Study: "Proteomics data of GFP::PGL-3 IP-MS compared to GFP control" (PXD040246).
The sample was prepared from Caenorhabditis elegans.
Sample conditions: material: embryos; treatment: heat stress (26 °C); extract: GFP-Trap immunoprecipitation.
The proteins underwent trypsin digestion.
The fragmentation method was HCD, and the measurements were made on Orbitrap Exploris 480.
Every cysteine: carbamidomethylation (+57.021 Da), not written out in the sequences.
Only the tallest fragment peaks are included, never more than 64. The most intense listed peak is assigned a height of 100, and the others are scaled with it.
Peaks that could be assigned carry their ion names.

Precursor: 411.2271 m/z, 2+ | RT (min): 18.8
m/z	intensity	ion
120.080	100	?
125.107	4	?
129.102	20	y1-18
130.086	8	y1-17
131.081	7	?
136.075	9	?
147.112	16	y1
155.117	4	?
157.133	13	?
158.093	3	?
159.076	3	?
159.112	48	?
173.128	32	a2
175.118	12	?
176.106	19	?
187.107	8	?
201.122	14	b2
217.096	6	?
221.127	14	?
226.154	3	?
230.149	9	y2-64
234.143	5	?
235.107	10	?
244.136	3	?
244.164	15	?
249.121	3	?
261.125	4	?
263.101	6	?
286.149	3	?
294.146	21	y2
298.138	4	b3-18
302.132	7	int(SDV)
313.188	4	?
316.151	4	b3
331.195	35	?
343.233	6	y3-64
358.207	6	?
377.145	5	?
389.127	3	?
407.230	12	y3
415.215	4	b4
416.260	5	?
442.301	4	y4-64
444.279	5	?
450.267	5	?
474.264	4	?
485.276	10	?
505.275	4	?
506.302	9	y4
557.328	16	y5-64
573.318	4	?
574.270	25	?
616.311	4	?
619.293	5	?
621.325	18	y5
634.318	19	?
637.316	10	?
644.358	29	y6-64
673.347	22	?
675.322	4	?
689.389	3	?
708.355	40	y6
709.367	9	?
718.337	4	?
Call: LSDVIM[Oxidation]K
Reliability: almost certain, 99%
Modifications: oxidation on M6
Mass error: +3.9 ppm
Backbone bonds with an ion: 6 of 6
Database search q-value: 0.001
Observed mass: 820.440 Da
Order not fixed by the main ion series: none